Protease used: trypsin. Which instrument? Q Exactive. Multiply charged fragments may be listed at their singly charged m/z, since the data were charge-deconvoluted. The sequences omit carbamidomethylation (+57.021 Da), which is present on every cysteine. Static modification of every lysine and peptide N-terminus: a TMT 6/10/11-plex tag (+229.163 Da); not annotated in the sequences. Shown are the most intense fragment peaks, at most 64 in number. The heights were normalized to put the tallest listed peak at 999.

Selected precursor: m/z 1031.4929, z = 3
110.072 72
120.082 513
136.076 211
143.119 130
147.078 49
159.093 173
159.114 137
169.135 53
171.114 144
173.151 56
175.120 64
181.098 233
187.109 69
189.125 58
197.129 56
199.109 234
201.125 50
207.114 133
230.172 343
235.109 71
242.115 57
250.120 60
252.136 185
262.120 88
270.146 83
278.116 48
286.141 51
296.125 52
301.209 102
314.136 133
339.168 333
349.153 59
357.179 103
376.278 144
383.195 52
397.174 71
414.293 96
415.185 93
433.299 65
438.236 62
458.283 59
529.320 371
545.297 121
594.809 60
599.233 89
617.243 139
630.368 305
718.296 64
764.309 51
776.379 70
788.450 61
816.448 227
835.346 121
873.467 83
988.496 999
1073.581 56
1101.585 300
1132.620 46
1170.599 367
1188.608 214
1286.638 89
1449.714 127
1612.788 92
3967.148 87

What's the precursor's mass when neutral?
It is 3091.457 Da, since (m/z − 1.00728) × 3 gives that value.

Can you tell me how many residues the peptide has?
A total of 27 residues.

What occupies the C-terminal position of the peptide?
The residue is alanine (A).

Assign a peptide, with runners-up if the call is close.
ALDTWGDISFNYTPTDTSDFAPTASVA
Match probability: 99%
Could also be: none

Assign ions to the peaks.
189.125 y2; 545.297 y6; 301.209 b1; 414.293 b2; 529.320 b3; 630.368 b4; 816.448 b5; 873.467 b6; 988.496 b7; 1101.585 b8; 1188.608 b9; 1449.714 b11; 1612.788 b12; 171.114 y2-H2O; 1170.599 b9-H2O; 788.450 a5; 1073.581 a8; 159.114 internal SV-CO; 181.098 internal TP-H2O; 187.109 internal SV; 199.109 internal TP; 201.125 internal IS; 207.114 internal SF-CO; 235.109 internal SF; 250.120 internal NY-CO; 252.136 internal APT-H2O; 262.120 internal FN; 270.146 internal APT; 278.116 internal NY; 286.141 internal GDI; 296.125 internal PTD-H2O; 314.136 internal PTD; 349.153 internal SFN; 357.179 internal PTAS; 415.185 internal TPTD; 617.243 internal PTDTSD; 120.082 F immonium; 136.076 Y immonium; 159.093 W immonium; 230.172 cleaved tag

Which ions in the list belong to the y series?
y2 and y6.

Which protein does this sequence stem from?
Ribulose bisphosphate carboxylase large chain, chromosomal (cbbL1, Q0K1E0), residues 460 to 486; it is shared, with other genes numbering 1.